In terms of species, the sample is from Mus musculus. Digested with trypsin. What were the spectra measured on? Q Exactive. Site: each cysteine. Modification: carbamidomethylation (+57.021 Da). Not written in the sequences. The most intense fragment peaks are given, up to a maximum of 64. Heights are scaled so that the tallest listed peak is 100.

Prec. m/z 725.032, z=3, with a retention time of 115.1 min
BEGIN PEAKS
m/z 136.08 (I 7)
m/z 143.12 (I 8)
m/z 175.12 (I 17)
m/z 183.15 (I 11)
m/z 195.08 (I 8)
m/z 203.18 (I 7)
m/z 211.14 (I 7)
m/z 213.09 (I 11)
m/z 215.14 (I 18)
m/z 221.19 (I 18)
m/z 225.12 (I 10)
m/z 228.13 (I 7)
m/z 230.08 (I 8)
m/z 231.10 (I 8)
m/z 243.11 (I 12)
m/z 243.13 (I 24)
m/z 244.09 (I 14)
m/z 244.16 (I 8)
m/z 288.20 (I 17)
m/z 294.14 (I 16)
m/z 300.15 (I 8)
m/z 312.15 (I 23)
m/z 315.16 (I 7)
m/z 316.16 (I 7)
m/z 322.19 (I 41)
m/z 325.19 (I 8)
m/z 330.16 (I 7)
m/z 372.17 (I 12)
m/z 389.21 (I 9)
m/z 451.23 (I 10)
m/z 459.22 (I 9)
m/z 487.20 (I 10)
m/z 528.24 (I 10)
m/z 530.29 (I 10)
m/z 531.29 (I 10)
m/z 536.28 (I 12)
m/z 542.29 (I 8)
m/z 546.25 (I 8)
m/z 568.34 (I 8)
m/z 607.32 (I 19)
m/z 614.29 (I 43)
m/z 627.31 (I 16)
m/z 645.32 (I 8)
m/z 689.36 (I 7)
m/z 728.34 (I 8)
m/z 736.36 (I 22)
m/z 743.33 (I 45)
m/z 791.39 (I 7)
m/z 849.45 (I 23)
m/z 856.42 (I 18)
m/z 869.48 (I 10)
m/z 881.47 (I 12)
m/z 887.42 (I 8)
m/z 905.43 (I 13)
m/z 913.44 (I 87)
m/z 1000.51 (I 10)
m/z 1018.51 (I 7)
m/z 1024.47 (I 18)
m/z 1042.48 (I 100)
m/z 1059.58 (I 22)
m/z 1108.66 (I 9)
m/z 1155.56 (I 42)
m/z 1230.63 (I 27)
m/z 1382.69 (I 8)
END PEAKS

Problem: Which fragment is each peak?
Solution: 175.12 is y1 | 322.19 is y2 | 451.23 is y3 | 614.29 is y4 | 743.33 is y5 | 372.17 is y5²⁺ | 856.42 is y6 | 913.44 is y7 | 1042.48 is y8 | 1155.56 is y9 | 1382.69 is y11 | 231.10 is b2 | 330.16 is b3 | 791.39 is b7 | 905.43 is b8 | 1018.51 is b9 | 1024.47 is y8-H2O | 213.09 is b2-H2O | 312.15 is b3-H2O | 459.22 is b4-H2O | 546.25 is b5-H2O | 645.32 is b6-H2O | 887.42 is b8-H2O | 1000.51 is b9-H2O | 215.14 is int(IE-CO) | 225.12 is int(IE-H2O) | 228.13 is int(VQ) | 243.11 is int(QN) | 243.13 is int(IE) | 300.15 is int(IEG) | 315.16 is int(SVQ) | 136.08 is imm. Y

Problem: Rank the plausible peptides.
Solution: ETVFSVQNLIEGLEYEFR, probability 0.99

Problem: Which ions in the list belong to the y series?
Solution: y1, y2, y3, y4, y5, y6, y7, y8, y9 and y11.

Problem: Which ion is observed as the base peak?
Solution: At m/z 1042.48 the ion is y8, which denotes the last 8 residues (EGLEYEFR), charge 1+.

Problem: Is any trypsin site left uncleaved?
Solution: No missed sites.

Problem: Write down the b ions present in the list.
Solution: b2, b3, b7, b8 and b9.